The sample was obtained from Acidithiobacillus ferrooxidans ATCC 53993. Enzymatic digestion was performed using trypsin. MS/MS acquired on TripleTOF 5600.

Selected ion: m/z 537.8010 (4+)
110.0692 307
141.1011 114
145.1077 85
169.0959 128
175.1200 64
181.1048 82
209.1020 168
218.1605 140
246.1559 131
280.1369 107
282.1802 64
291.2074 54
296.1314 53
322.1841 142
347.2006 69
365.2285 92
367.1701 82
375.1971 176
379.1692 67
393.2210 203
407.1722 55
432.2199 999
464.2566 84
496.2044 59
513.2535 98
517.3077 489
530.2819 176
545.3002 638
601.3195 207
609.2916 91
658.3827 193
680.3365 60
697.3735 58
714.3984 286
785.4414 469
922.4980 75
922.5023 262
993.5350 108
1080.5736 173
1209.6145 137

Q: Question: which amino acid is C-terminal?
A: The residue is arginine (R).

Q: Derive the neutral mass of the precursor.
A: Multiplying (m/z − 1.00728) by 4 gives a neutral mass of 2147.175 Da.

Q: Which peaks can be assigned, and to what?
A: 432.2199: b3 | 545.3002: b4 | 517.3077: a4 | 785.4414: y7 | 110.0692: immonium H | 714.3984: y6 | 922.5023: y8 | 601.3195: y5 | 393.2210: y3 | 658.3827: b5 | 375.1971: b2 | 530.2819: y4 | 1080.5736: y10 | 209.1020: int AH | 322.1841: y2 | 218.1605: a1 | 1209.6145: y11 | 246.1559: b1 | 169.0959: int PA | 141.1011: int PA-CO | 993.5350: y9 | 513.2535: y4-NH3 | 145.1077: intact tag | 367.1701: int SAHA | 347.2006: a2 | 175.1200: y1 | 282.1802: int IPA | 697.3735: y13++

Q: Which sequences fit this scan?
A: [iTRAQ4plex]-TEGIIPALESAHALAHAFR [99%]

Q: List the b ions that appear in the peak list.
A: b1, b2, b3, b4 and b5.

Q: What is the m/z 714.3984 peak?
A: The ion y6 accounts for m/z 714.3984: the last 6 residues (LAHAFR), charge 1+.

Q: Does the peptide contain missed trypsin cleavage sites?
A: Zero.

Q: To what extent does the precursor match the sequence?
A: From the calculated m/z, 537.7975, an error of +6.5 ppm follows.